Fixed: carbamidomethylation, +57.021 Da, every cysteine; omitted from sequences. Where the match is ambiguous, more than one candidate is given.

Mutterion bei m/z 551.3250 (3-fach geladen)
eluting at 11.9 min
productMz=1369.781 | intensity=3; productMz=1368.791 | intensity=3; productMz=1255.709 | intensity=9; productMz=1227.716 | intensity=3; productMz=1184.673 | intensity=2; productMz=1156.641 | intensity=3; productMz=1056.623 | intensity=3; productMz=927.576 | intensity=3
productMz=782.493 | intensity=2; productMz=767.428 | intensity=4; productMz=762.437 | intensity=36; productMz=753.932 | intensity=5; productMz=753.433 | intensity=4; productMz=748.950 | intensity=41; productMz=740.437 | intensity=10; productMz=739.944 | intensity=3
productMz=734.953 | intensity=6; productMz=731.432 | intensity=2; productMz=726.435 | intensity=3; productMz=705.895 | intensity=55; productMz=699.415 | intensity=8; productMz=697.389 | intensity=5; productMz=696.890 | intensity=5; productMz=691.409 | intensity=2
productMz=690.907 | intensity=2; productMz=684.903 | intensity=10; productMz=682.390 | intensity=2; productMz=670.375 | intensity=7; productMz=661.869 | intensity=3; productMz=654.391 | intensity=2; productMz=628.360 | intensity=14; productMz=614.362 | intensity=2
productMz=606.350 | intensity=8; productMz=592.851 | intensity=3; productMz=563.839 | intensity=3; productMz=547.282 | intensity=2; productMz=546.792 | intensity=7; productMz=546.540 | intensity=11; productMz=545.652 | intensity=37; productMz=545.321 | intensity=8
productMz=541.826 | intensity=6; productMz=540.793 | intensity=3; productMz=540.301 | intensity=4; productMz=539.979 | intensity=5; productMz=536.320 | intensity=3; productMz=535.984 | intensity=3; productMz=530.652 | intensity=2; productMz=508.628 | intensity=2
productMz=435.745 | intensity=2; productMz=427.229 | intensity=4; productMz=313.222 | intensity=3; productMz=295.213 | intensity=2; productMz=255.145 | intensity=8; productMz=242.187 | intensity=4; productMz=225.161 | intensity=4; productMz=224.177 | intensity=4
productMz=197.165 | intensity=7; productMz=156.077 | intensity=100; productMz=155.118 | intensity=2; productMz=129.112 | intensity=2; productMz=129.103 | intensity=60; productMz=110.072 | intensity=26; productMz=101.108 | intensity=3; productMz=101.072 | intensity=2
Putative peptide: KLAQESGRKKVTAVH, 99%
Chemical formula: C71H126N24O21; Calculated mass: 1650.9529 Da; Mass error: +0.1 ppm; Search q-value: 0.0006; Precursor neutral mass: 1650.953 Da; Cleavage: one end was not made by the enzyme
Peaks accounted for: y1+ 156.077 | y2+ 255.145 | y4+ 427.229 | y6+ 654.391 | y7+ 782.493 | y10++ 541.826 | y11++ 606.350 | y12++ 670.375 | y13++ 705.895 | y14++ 762.437 | y14+++ 508.628 | b2+ 242.187 | b3+ 313.222 | b8++ 435.745 | b10++ 563.839 | b13++ 699.415 | b14++ 748.950 | y12-NH3++ 661.869 | y13-H2O++ 696.890 | y14-H2O++ 753.433 | b2-H2O+ 224.177 | b2-NH3+ 225.161 | b3-H2O+ 295.213 | b13-NH3++ 690.907 | b14-H2O++ 739.944 | b14-NH3++ 740.437 | a1+ 101.108 | precursor-H2O+++ 545.321 | precursor-NH3+++ 545.652 | Imm-Q 101.072 | Imm-H 110.072 | Imm-R 129.112 | b13-NH3++ 13C 691.409 | y13-H2O++ 13C 697.389 | y14-H2O++ 13C 753.932

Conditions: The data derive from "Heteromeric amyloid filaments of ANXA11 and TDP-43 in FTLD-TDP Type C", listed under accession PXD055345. Sampled organism(s): Homo sapiens. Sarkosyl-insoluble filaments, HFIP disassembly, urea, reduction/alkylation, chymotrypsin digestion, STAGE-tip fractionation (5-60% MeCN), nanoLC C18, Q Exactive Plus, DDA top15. Conditions of this sample: material: prefrontal cortex, sarkosyl-insoluble filament extract; clinical group: FTLD-TDP type C; extract: sarkosyl-insoluble, chymotrypsin digest; fraction: 4. The proteins underwent chymotrypsin digestion. Which instrument and fragmentation? Q Exactive Plus and HCD.